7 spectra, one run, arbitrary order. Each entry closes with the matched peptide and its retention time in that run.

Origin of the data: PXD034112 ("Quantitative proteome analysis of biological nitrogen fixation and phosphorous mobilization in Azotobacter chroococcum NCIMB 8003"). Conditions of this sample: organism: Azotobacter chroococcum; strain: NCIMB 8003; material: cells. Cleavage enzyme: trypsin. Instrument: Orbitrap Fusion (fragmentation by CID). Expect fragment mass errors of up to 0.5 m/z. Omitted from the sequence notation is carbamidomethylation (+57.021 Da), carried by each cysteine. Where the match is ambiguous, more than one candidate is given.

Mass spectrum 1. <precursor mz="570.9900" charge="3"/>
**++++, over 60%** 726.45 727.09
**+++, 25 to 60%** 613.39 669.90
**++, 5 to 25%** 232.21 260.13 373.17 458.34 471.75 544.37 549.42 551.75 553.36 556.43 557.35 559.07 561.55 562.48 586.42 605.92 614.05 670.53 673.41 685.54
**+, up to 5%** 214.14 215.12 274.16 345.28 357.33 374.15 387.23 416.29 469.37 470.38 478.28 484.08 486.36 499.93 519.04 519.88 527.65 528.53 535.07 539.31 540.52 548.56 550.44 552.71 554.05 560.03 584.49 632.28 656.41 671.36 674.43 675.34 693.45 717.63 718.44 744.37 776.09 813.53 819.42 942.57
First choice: CVLLARPEEVQAVAR (almost certain, 98%)
Annotation:
- 232.21: a2
- 260.13: b2
- 373.17: b3
- 374.15: b3 iso1
- 416.29: y4
- 486.36: b4
- 499.93: y9++
- 544.37: y5
- 613.39: y11++
- 669.90: y12++
- 726.45: y13++
- 776.09: y14++
tR = 46.7 min

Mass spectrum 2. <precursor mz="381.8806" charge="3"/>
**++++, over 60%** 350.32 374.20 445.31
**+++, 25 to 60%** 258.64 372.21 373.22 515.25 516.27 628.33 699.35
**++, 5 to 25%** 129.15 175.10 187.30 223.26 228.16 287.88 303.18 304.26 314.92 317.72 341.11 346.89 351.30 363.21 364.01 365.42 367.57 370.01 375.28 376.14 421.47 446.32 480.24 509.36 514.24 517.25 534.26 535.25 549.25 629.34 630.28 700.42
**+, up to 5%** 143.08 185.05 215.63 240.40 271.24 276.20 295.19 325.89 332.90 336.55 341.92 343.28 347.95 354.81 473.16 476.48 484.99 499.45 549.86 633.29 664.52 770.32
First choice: KADEALAAAQR (almost certain, 99%)
Annotation:
- 175.10: y1
- 223.26: y4++
- 303.18: y2
- 314.92: b6++
- 350.32: b7++
- 374.20: y3
- 375.28: y3 iso1
- 421.47: b9++
- 445.31: y4
- 446.32: y4 iso1
- 515.25: b5
- 516.27: y5
- 517.25: y5 iso1
- 628.33: b6
- 699.35: b7
- 770.32: b8
tR = 22.7 min

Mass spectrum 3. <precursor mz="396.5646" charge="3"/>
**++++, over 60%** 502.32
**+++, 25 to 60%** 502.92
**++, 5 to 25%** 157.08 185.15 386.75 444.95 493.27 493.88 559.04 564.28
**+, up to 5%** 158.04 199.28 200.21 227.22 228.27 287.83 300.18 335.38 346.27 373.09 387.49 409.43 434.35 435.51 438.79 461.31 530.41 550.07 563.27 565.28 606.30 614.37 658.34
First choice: AIDAKDLDKAK (almost certain, 99%)
Annotation:
- 157.08: a2
- 185.15: b2
- 287.83: y5++
- 373.09: y10+++
- 444.95: y8++
- 493.27: y9-H2O++
- 502.32: y9++
- 559.04: y10++
tR = 24.8 min

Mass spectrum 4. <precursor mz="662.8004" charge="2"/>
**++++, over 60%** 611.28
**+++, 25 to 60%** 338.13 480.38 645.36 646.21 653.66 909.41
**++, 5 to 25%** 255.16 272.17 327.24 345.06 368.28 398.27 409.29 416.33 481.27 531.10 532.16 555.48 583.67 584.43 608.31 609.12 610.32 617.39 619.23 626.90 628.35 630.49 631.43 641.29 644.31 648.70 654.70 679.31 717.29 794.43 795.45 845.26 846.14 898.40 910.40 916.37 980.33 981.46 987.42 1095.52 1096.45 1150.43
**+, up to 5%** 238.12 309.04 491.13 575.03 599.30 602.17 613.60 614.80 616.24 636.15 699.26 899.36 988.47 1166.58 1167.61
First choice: SAADADDAQAAYR (almost certain, 99%)
Annotation:
- 327.24: b4-H2O
- 338.13: y2
- 345.06: b4
- 409.29: y3
- 416.33: b5
- 480.38: y4
- 481.27: y4 iso1
- 531.10: b6
- 583.67: y11++
- 608.31: y5
- 610.32: y12-H2O++
- 619.23: y12++
- 628.35: b7-H2O
- 653.66: prec-H2O++
- 679.31: y6
- 699.26: b8-H2O
- 717.29: b8
- 794.43: y7
- 795.45: y7 iso1
- 845.26: b9
- 846.14: b9 iso1
- 898.40: b10-H2O
- 909.41: y8
- 910.40: y8 iso1
- 916.37: b10
- 980.33: y9
- 981.46: y9 iso1
- 987.42: b11
- 988.47: b11 iso1
- 1095.52: y10
- 1096.45: y10 iso1
- 1150.43: b12
- 1166.58: y11
- 1167.61: y11 iso1
tR = 29.0 min

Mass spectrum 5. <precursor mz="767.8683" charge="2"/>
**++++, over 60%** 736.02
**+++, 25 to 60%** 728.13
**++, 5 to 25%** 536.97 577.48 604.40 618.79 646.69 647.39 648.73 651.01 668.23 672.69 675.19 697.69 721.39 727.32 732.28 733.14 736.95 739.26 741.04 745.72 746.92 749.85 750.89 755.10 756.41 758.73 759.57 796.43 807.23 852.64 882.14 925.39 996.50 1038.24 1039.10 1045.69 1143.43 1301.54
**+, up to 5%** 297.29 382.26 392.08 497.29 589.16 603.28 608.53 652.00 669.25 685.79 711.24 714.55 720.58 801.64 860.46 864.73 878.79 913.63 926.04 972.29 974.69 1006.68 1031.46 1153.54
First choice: SFFDLEKM(ox)ESASK (almost certain, 99%)
Annotation:
- 382.26: b3
- 392.08: y4
- 497.29: b4
- 651.01: y11++
- 668.23: y6
- 721.39: b6-H2O
- 739.26: b6
- 796.43: y7
- 925.39: y8
- 996.50: b8-H2O
- 1038.24: y9
- 1039.10: y9 iso1
- 1143.43: b9
- 1153.54: y10
- 1301.54: b11
tR = 51.1 min

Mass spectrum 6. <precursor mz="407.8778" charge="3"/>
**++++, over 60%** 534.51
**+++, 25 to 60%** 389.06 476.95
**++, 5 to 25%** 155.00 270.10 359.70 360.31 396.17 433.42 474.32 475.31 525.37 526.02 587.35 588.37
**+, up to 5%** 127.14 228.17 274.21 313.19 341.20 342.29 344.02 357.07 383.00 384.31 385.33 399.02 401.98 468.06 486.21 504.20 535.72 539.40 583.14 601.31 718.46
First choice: GPDSFPFNGRK (almost certain, 99%)
Annotation:
- 127.14: a2
- 155.00: b2
- 270.10: b3
- 357.07: b4
- 359.70: y6++
- 360.31: y3
- 389.06: y10+++
- 433.42: y7++
- 474.32: y4
- 475.31: y4 iso1
- 476.95: y8++
- 504.20: b5
- 525.37: y9-H2O++
- 534.51: y9++
- 718.46: y6
tR = 35.8 min

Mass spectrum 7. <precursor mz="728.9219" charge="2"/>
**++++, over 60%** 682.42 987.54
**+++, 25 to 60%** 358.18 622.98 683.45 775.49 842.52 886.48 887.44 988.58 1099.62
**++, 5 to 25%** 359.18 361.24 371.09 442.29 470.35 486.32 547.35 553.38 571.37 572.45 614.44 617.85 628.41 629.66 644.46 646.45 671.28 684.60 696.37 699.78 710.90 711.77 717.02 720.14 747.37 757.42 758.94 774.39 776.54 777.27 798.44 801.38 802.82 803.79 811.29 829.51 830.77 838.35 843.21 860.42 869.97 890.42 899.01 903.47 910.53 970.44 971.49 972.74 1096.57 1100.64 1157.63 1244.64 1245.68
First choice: LVSGITGFPVQPNK (almost certain, 99%)
Annotation:
- 358.18: y3
- 359.18: y3 iso1
- 442.29: a5
- 470.35: b5
- 486.32: y4
- 553.38: b6-H2O
- 571.37: b6
- 572.45: b6 iso1
- 622.98: y12++
- 628.41: b7
- 682.42: y6
- 683.45: y6 iso1
- 720.14: prec-H2O++
- 757.42: b8-H2O
- 775.49: b8
- 776.54: b8 iso1
- 829.51: y7
- 886.48: y8
- 887.44: y8 iso1
- 971.49: b10
- 987.54: y9
- 988.58: y9 iso1
- 1099.62: b11
- 1100.64: y10
- 1157.63: y11
- 1244.64: y12
- 1245.68: y12 iso1
tR = 57.0 min